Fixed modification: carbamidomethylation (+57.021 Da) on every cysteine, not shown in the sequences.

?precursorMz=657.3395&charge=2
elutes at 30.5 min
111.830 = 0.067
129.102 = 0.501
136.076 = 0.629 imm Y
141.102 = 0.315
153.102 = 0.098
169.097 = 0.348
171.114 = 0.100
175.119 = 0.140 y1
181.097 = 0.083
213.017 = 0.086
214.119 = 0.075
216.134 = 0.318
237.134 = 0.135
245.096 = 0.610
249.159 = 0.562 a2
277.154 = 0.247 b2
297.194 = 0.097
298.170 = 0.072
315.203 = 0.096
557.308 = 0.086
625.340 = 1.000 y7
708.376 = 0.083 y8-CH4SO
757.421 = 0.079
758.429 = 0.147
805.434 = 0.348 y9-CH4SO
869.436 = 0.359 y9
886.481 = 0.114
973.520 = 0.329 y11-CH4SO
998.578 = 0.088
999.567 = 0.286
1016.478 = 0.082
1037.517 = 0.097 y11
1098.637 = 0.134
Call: YLPAPM(+15.99)PAGGAPR
Probability: 90%
Error: +3.5 ppm; Matched intensity: 49%; Backbone bonds with an ion: 4 of 12; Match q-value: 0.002; Precursor neutral mass: 1312.664 Da

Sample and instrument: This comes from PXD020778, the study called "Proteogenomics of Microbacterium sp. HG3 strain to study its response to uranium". Sample: Microbacterium sp. Sample details: strain: HG3. The digest was prepared with trypsin. The peptides were measured on Q Exactive HF.